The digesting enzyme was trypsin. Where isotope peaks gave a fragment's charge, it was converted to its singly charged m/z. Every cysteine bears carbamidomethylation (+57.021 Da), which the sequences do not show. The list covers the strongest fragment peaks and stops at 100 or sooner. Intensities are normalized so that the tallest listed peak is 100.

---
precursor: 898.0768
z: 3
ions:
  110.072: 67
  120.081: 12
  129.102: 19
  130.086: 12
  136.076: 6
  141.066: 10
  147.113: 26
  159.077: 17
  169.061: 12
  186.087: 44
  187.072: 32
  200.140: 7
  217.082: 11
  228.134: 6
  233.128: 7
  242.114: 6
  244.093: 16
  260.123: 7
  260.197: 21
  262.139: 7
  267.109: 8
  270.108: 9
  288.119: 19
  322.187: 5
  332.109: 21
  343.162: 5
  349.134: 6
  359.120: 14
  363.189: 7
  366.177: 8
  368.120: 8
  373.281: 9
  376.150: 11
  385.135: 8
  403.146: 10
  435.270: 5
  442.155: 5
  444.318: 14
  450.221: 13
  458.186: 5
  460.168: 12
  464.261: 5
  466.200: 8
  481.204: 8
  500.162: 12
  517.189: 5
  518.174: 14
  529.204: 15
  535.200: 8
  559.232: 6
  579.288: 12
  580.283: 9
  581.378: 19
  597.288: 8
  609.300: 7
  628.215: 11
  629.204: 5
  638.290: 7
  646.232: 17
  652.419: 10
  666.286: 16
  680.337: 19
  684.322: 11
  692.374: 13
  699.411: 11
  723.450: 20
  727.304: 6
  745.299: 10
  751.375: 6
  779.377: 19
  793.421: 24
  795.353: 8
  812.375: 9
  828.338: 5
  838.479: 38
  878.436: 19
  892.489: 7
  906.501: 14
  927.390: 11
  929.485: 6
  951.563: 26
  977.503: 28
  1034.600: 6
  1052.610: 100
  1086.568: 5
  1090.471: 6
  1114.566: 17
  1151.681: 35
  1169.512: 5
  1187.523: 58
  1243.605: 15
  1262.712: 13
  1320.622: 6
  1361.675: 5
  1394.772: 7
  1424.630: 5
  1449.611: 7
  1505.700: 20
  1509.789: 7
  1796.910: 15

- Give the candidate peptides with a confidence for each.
  ANIDDHIVVHEFDPYDQSFSTDK (0.99)

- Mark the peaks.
  110.07 → imm(H)
120.08 → imm(F)
129.10 → y1-H2O
130.09 → y1-NH3
136.08 → imm(Y)
147.11 → y1
169.06 → b2-NH3
186.09 → b2
262.14 → y2
343.16 → NID internal
363.19 → y3
366.18 → DHI internal
368.12 → DDH internal
376.15 → DPY internal
450.22 → y4
458.19 → NIDD internal
481.20 → IDDH internal
529.20 → HEFD internal
597.29 → y5
638.29 → a6
666.29 → b6
684.32 → y6
751.38 → a7
779.38 → b7
795.35 → y7-NH3
812.38 → y7
878.44 → b8
977.50 → b9
1086.57 → a10
1090.47 → y9
1114.57 → b10
1169.51 → y10-H2O
1187.52 → y10
1243.61 → b11
1449.61 → y12
1505.70 → b13

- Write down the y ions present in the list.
  y1, y2, y3, y4, y5, y6, y7, y9, y10 and y12.